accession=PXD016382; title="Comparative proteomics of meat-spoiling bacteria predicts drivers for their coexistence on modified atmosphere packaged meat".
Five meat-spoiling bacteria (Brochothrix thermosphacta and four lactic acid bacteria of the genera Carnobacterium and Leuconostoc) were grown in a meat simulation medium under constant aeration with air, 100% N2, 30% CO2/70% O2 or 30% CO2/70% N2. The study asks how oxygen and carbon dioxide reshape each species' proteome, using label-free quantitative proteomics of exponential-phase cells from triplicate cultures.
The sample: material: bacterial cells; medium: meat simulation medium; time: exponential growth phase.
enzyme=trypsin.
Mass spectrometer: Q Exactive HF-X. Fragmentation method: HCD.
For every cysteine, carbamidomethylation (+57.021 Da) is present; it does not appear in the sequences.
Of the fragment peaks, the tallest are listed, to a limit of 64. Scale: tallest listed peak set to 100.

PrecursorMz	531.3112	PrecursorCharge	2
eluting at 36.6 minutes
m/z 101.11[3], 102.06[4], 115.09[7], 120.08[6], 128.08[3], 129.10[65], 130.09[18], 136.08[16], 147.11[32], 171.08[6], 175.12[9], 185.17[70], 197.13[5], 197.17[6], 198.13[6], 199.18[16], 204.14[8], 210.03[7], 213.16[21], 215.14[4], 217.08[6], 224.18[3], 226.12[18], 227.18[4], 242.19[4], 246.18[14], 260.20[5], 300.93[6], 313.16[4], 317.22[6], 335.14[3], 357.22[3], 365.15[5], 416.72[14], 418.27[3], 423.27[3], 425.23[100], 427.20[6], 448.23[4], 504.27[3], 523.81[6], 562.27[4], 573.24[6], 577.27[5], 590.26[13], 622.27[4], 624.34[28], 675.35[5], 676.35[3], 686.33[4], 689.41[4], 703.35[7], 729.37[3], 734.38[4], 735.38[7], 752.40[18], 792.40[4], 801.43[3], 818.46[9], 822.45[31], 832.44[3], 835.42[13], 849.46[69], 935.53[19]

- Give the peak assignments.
  101.11 imm. K, 129.10 y1-18, 130.09 y1-17, 136.08 imm. Y, 147.11 y1, 185.17 a2, 197.13 int(VP), 198.13 int(PQ-28), 213.16 b2, 226.12 int(PQ), 242.19 y2-18, 260.20 y2, 313.16 int(PQS), 365.15 int(SNY), 416.72 y7-17^2+, 423.27 y3, 425.23 y7^2+, 427.20 int(PQSN), 590.26 int(PQSNY), 624.34 y5, 703.35 int(PQSNYL), 735.38 y6-17, 752.40 y6, 849.46 y7

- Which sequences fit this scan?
  IVPQSNYLK
P(correct): 99%
Not ruled out: none in contention

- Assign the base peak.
  You are looking at y7^2+ at m/z 425.23, which corresponds to the last 7 residues (PQSNYLK), charge 2+.

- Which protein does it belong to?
  SAM-dependent methyltransferase (CNY62_08120, A0A1D2LX68, Brochothrix thermosphacta), residues 190 to 198; it is shared, with other genes numbering 1.